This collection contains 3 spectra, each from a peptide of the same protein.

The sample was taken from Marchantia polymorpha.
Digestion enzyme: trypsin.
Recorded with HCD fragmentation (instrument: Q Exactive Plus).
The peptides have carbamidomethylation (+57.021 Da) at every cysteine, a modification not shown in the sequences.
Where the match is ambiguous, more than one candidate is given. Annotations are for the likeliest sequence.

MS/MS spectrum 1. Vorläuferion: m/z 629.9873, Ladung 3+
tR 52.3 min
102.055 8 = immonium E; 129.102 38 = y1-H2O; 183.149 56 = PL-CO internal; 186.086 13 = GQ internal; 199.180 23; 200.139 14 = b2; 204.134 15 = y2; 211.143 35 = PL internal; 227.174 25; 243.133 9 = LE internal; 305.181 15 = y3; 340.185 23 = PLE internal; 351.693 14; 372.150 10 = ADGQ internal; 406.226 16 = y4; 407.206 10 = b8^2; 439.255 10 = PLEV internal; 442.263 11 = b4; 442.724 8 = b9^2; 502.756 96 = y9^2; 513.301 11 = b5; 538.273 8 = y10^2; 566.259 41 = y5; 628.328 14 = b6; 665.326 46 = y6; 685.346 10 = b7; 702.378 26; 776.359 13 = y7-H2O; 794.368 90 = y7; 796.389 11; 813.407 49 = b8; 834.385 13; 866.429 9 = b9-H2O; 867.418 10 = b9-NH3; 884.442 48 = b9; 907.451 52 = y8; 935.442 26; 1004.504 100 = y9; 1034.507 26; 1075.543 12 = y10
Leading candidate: AKLEADGQAPLEVCTTGK
Confidence: confident

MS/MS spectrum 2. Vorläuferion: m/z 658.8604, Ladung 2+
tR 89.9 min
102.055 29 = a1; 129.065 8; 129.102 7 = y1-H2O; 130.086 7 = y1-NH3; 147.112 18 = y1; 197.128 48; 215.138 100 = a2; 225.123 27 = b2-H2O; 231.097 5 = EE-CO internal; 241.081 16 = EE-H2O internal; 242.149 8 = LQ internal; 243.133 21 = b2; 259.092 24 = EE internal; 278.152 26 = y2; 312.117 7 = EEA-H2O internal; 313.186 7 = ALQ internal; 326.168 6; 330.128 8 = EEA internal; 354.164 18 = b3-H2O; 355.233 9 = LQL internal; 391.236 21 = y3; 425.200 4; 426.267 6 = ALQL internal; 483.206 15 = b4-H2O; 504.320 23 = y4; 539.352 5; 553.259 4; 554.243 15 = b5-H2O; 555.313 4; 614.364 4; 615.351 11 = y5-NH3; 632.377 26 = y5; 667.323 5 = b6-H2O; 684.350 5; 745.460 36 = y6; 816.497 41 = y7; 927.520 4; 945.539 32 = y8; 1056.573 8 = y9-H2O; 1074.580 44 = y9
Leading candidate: EIEEALQLLMK
Confidence: confident

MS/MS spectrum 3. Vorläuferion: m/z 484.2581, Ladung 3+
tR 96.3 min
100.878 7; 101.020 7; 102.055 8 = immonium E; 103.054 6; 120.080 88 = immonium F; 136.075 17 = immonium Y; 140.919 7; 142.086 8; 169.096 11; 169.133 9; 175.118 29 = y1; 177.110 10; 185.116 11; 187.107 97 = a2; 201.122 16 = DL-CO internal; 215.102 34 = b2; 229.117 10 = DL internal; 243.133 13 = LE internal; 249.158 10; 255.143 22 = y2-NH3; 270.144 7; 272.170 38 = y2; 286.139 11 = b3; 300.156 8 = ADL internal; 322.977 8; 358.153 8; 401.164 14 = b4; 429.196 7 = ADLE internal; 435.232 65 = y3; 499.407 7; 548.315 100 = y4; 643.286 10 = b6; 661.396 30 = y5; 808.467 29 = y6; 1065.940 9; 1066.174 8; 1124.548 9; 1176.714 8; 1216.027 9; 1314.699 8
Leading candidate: DVADLEFLLYPR
Confidence: confident

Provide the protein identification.
glycine--tRNA ligase (AXG93_2852s1130, A0A176WKK4).

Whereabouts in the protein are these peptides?
EIEEALQLLMK (41-51), DVADLEFLLYPR (328-339), AKLEADGQAPLEVCTTGK (493-510).

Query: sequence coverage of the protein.
6% of the protein: 41 of 696 residues.